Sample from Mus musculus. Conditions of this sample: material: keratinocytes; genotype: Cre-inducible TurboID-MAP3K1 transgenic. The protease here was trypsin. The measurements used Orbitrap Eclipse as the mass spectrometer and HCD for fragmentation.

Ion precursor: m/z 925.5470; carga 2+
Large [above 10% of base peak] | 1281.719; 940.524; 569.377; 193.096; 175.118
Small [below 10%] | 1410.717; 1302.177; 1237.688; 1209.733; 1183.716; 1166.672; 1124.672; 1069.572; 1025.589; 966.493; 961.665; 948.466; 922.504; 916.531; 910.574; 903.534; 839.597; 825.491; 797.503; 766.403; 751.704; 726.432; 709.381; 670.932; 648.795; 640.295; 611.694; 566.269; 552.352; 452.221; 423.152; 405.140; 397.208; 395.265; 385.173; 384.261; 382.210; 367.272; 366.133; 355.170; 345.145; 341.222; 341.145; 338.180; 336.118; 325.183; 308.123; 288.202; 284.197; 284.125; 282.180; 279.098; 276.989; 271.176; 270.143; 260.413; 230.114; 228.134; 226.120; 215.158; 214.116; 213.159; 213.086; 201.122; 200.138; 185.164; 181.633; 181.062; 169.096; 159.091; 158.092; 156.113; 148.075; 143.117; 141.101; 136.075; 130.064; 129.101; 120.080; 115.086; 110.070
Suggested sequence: VIAATNRVDILDPALLR
How sure: very strong, 99%
Formula: C82H144N24O24
Theoretical neutral mass: 1849.0785 Da
Share of listed intensity explained: 66%
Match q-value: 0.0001
Protein: 26S proteasome regulatory subunit 6A (Psmc3, O88685)
Protein's organism: Mus musculus
Order not fixed by the main ion series: V1-I2, A4-R7, P13-L15
Peak annotations: 141.101: internal-PA-CO; 158.092: y1-NH3; 169.096: internal-PA; 175.118: y1; 185.164: a2; 213.086: internal-DP; 213.159: b2; 271.176: y2-NH3; 282.180: internal-PAL; 284.125: internal-DPA; 284.197: b3; 288.202: y2; 384.261: y3-NH3; 395.265: internal-PALL; 397.208: internal-LDPA; 552.352: y5-NH3; 569.377: y5; 726.432: b7; 797.503: y7; 825.491: b8; 910.574: y8; 916.531: parent-H2O^2; 922.504: b9-H2O; 940.524: b9; 1025.589: y9; 1124.672: y10; 1166.672: b11; 1281.719: b12